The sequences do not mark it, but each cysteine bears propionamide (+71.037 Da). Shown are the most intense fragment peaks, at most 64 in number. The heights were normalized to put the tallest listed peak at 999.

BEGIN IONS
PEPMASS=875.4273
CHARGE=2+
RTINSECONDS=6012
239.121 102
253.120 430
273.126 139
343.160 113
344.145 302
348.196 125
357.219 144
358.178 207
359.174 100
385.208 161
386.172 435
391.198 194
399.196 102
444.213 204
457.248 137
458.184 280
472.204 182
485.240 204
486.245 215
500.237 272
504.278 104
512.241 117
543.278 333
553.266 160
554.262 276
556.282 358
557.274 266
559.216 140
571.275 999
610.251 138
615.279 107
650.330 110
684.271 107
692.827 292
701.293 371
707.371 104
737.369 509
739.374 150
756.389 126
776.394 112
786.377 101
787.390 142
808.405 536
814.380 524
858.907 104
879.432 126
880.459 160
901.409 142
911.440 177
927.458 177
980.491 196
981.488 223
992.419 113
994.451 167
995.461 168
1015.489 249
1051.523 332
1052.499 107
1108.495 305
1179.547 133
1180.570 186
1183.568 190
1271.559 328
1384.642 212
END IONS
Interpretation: GVDLDAPYYNYIISF
Confidence in the match: 99%
Other contenders: none in contention
Monoisotopic mass: 1748.8298 Da
Precursor mass error: +5.9 ppm
Cleavages seen: 8 of 14
Protein match: Prolow-density lipoprotein receptor-related protein 1 (LRP1, Q07954)
Organism: Homo sapiens
Precursor neutral mass: 1748.840 Da
Cleavage: one end was not made by the enzyme
Stretches of unproven order: G1-L4, P7-Y9, S14-F15
Peak annotations:
m/z 571.275: b6
m/z 814.380: internal PYYNYI
m/z 253.120: y2
m/z 701.293: internal PYYNY
m/z 543.278: a6
m/z 1271.559: b11
m/z 1108.495: b10
m/z 344.145: internal DLD
m/z 554.262: internal YNYI
m/z 500.237: b5
m/z 1384.642: b12
m/z 391.198: internal NYI
m/z 995.461: b9 isotope
m/z 994.451: b9
m/z 385.208: b4
m/z 553.266: b6-H2O
m/z 739.374: y6-NH3
m/z 756.389: y6
m/z 348.196: y3-H2O
m/z 504.278: internal NYII

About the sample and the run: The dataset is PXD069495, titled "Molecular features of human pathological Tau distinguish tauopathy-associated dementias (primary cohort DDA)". The sample under study is from Homo sapiens. Experimental condition: material: cerebral cortex; clinical group: chronic traumatic encephalopathy; extract: sarkosyl-insoluble fraction. The protein sample was treated with trypsin for digestion. Instrument for these spectra: timsTOF Pro.